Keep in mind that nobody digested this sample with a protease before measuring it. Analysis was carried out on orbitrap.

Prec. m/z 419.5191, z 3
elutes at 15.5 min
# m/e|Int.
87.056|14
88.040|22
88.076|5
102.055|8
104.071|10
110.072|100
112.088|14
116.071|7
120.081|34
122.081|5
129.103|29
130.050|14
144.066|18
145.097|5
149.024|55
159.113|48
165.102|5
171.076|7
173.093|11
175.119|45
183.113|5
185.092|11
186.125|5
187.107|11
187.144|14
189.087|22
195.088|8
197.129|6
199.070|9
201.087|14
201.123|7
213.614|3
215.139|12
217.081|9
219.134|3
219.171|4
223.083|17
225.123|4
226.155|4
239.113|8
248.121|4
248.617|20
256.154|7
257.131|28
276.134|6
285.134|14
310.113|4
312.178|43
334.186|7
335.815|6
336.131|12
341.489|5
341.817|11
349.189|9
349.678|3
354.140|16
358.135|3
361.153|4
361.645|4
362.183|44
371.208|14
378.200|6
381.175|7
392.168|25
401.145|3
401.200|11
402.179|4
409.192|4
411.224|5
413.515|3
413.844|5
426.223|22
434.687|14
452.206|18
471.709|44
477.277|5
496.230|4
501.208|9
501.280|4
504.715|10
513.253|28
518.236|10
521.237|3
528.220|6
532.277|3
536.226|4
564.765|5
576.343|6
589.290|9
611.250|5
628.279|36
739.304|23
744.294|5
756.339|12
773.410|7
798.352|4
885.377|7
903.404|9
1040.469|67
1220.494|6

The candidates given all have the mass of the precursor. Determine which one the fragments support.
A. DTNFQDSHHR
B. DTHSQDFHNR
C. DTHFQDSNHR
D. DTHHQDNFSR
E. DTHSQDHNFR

Answer: C
b and y ions that find a matching peak: 5 for A, 8 for B, 15 for C, 6 for D and 6 for E.

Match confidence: 0.99
Peak assignments:
110.072,imm. H
1040.469,y8
175.119,y1
312.178,y2
628.279,y5
120.081,imm. F
257.131,y4(2+)
513.253,y4
739.304,y6-17
88.040,a1
189.087,a2
426.223,y3
248.617,y4-17(2+)
452.206,y7(2+)
354.140,b3
112.088,imm. R-17
285.134,int(HF)
87.056,imm. N
336.131,b3-18
756.339,y6
903.404,y7
501.208,b4
199.070,b2-18
217.081,b2
239.113,int(TH)
381.175,y9(3+)
528.220,int(HFQD)
276.134,int(FQ)
611.250,b5-18
413.844,prec-17(3+)
744.294,b6
496.230,y4-17
409.192,y3-17
248.121,y4-18(2+)
213.614,y3(2+)
413.515,prec-18(3+)